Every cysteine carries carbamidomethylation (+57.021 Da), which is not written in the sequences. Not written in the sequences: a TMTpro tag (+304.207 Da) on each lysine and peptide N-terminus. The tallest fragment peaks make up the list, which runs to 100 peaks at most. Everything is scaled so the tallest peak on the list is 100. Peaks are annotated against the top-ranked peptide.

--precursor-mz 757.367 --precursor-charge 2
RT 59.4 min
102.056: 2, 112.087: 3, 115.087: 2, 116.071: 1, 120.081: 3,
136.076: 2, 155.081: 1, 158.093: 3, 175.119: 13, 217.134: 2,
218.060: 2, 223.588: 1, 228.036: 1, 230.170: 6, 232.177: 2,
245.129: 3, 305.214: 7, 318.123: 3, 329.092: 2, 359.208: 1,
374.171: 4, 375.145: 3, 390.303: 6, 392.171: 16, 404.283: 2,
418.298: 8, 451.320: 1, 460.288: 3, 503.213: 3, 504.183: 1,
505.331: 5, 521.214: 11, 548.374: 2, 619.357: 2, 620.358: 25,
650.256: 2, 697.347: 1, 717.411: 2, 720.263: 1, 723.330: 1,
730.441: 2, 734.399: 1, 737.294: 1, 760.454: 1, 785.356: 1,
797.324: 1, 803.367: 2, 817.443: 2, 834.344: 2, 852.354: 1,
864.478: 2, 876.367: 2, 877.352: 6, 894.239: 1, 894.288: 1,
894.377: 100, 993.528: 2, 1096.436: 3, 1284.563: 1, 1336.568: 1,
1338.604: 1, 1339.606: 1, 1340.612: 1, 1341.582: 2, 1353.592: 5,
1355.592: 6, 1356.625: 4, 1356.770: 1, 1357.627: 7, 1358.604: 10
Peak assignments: y1 (175.119) | y3 (392.171) | y4 (521.214) | y5 (650.256) | y6 (797.324) | y7 (894.377) | y9 (1096.436) | b1 (418.298) | b2 (505.331) | b3 (620.358) | b4 (717.411) | b5 (864.478) | b6 (993.528) | b9 (1339.606) | y1-NH3 (158.093) | y2-NH3 (318.123) | y3-NH3 (375.145) | y4-NH3 (504.183) | y7-H2O (876.367) | y7-NH3 (877.352) | a1 (390.303) | int(PF-CO) (217.134) | int(GC) (218.060) | int(PF) (245.129) | int(PFE) (374.171) | int(PFEE) (503.213) | int(PFEEGC) (720.263) | E immonium (102.056) | R-NH3 immonium (112.087) | F immonium (120.081) | whole tag (305.214) | b9 13C (1340.612)
Proposed sequence: ISDPFEEGCR
Certainty: 0.99
Monoisotopic mass: 1512.7203 Da; Explained intensity: 74%; Bonds covered: 8 of 9; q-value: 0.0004; Protein match: Aminoaldehyde dehydrogenase ALDH10A9, peroxisomal (ALDH10A9, Q9STS1); Neutral mass: 1512.719 Da

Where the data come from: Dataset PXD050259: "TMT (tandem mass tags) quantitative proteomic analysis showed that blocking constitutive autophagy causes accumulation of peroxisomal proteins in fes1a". The analysed material came from Arabidopsis thaliana. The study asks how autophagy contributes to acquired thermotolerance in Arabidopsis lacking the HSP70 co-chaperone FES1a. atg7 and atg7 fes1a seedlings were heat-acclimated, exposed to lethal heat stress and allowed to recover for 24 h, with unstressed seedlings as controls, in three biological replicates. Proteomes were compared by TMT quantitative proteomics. The sample: material: seedlings; medium: MS solid medium. Proteins were proteolysed with trypsin. Fragment spectra were generated by HCD and measured on Q Exactive HF.